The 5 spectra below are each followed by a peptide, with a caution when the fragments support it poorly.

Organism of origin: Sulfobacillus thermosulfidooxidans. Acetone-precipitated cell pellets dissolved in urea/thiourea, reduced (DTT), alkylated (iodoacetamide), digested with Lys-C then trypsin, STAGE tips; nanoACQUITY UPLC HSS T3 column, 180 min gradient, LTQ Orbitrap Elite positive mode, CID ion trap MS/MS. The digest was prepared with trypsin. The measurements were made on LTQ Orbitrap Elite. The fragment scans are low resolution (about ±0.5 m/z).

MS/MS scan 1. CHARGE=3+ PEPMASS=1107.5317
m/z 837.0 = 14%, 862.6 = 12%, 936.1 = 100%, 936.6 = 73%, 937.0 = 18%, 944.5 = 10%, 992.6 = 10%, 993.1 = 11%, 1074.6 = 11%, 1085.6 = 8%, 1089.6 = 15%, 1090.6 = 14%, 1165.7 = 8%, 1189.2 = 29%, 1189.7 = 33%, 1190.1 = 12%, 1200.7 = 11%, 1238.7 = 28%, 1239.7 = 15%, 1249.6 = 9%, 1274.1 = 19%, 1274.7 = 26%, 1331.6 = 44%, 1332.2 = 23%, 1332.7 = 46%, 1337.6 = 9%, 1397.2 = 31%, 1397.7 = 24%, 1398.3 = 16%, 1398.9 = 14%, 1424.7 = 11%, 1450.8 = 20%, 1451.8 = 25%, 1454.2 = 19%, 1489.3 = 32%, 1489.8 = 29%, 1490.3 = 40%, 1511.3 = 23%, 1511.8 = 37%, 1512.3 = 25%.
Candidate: IWDLMDAVDDYIPTPERDTNKPFLMPVE
Confidence in the match: probable, 90%
Alternative assignments: nothing close
Fragment assignments:
mz,ion
837.0,y14²⁺
936.1,y16²⁺
944.5,b8
992.6,y17²⁺
1074.6,y9
1189.2,y20²⁺
1238.7,y21²⁺
1274.1,y22²⁺
1331.6,y23²⁺
1337.6,b11
1397.2,y24²⁺
1450.8,b12
1489.3,b25²⁺
1511.3,y26²⁺

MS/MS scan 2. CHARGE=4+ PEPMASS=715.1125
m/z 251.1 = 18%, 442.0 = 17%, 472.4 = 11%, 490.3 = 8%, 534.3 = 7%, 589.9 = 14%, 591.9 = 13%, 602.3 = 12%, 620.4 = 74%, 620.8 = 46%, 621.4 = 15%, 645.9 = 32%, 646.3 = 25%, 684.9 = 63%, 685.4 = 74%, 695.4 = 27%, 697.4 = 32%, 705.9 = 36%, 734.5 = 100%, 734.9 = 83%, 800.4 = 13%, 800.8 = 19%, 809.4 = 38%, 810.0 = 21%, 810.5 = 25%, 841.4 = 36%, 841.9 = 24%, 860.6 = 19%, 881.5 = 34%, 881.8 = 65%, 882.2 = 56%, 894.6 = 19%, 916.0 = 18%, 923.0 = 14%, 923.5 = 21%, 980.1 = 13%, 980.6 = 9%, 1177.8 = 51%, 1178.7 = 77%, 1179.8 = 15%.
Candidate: TLNEGERVEFDVVEGDRGPQAANVVR via the M+1 peak
Confidence in the match: probable, 90%
Alternative assignments: nothing close
Fragment assignments:
mz,ion
490.3,y14³⁺
534.3,y10²⁺
591.9,y11²⁺
620.4,y12²⁺
645.9,b11²⁺
684.9,y13²⁺
695.4,b12²⁺
734.5,y14²⁺
800.4,b7
809.4,b14²⁺
841.4,y16²⁺
881.8,y24³⁺

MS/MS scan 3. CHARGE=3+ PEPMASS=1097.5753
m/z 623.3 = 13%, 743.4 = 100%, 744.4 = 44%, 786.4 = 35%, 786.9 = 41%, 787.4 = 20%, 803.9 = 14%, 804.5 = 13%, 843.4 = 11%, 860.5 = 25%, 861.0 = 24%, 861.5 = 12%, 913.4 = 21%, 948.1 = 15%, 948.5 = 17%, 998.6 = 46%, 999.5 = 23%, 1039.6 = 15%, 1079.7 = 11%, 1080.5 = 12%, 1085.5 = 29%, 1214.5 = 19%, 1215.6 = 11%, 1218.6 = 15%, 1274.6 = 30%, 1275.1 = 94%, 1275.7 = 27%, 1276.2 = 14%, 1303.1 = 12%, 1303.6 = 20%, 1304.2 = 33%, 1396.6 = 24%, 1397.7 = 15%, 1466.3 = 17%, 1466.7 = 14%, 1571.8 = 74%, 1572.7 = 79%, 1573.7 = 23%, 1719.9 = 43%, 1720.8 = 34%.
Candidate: IVYHN(+0.98)GTIVVPSDPIIPFIEGDGIGPDIWR
Confidence in the match: favoured, 65%
Alternative assignments: nothing close
Fragment assignments:
mz,ion
743.4,y6
744.4,y6 iso1
786.4,b7
803.9,b15²⁺
843.4,y15²⁺
860.5,b16²⁺
913.4,y8
948.1,y17²⁺
998.6,b9
999.5,b9 iso1
1039.6,b19²⁺
1080.5,b10-NH3
1085.5,y10
1214.5,y11
1215.6,y11 iso1
1218.6,b23²⁺
1275.1,b24²⁺
1303.1,b25²⁺
1396.6,b13
1397.7,b13 iso1
1571.8,y14
1572.7,y14 iso1
1719.9,b16
1720.8,b16 iso1

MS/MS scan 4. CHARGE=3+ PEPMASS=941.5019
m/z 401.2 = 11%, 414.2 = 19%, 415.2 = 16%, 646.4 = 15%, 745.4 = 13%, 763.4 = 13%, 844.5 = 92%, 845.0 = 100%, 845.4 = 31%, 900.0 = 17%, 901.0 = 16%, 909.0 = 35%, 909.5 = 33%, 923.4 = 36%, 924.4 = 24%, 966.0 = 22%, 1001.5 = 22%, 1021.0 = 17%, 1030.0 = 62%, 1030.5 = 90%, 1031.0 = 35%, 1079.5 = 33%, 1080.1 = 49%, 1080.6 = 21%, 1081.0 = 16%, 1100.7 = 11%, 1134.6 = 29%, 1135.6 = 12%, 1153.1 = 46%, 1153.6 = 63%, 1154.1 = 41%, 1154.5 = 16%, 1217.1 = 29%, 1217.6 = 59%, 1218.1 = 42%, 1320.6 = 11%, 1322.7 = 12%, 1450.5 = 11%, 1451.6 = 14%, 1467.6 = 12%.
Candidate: LAGFGAFVELEPGVDGLVHISQLAPER via the M+1 peak
Confidence in the match: probable, 90%
Alternative assignments: nothing close
Fragment assignments:
mz,ion
401.2,y3
646.4,b7-H2O
745.4,b8-H2O
763.4,b8
844.5,y16²⁺
900.0,y17-H2O²⁺
909.0,y17²⁺
966.0,y18²⁺
1021.0,y19-H2O²⁺
1030.5,y19²⁺
1080.1,y20²⁺
1134.6,b11
1135.6,b11 iso1
1153.6,y21²⁺
1217.6,y23²⁺

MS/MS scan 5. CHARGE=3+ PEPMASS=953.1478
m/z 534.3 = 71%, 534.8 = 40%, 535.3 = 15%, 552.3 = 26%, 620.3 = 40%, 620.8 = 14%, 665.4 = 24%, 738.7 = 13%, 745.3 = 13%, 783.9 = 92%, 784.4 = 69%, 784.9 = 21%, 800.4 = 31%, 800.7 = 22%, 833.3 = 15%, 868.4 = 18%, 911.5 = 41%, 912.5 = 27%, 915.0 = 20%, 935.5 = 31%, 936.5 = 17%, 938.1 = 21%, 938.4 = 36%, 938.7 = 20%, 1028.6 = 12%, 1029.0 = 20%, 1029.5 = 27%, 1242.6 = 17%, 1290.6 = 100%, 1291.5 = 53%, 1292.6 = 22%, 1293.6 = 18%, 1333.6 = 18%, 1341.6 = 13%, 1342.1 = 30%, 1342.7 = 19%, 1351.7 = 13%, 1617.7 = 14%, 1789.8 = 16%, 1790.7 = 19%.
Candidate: TLNEGERVEFDVVEGDRGPQAANVVR via the M+1 peak
Confidence in the match: probable, 90%
Alternative assignments: nothing close
Fragment assignments:
mz,ion
534.3,y10²⁺
620.3,y12²⁺
738.7,y20³⁺
745.3,b13²⁺
783.9,y15²⁺
800.4,b7
911.5,y9
912.5,y9 iso1
915.0,y17²⁺
1028.6,b9
1029.5,y19²⁺
1242.6,b23²⁺
1290.6,b11
1291.5,b11 iso1
1342.1,b25²⁺
1351.7,y13-NH3
1617.7,b14
1789.8,b16
1790.7,b16 iso1